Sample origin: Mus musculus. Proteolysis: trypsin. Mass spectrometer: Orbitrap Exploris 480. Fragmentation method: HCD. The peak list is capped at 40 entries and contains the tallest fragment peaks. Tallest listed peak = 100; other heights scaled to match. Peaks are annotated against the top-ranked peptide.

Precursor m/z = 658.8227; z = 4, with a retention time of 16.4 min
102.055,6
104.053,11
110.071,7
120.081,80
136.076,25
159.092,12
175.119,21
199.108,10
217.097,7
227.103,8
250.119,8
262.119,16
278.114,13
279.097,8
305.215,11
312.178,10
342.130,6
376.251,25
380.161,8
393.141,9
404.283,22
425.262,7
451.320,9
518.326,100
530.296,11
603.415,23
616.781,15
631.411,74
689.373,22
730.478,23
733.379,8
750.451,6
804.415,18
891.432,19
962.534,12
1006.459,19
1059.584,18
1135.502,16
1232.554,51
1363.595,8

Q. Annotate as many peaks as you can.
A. {"b2+": 518.326, "imm F": 120.081, "b3+": 631.411, "y10+": 1232.554, "imm Y": 136.076, "a3+": 603.415, "b4+": 730.478, "y5+": 689.373, "b1+": 404.283, "y1+": 175.119, "y7+": 891.432, "y8+": 1006.459, "y9+": 1135.502, "int(FN)": 262.119, "y10++": 616.781, "int(NY)": 278.114, "intact tag": 305.215, "imm M": 104.053, "int(PE-CO)": 199.108, "y2+": 312.178, "int(NYD)": 393.141, "int(PE)": 227.103, "int(YD)": 279.097, "int(NY-CO)": 250.119, "y11+": 1363.595, "imm H": 110.071, "y3+": 425.262, "imm E": 102.055, "int(PED)": 342.130}

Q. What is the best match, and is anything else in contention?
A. [+304.2071]-VNIVFNYDMPEDSDTYLHR, 99%

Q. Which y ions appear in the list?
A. y1, y2, y3, y5, y7, y8, y9, y10 and y11.

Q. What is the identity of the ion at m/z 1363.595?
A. The peak at m/z 1363.595 is assigned to y11+, which represents the last 11 residues (MPEDSDTYLHR), charge 1+.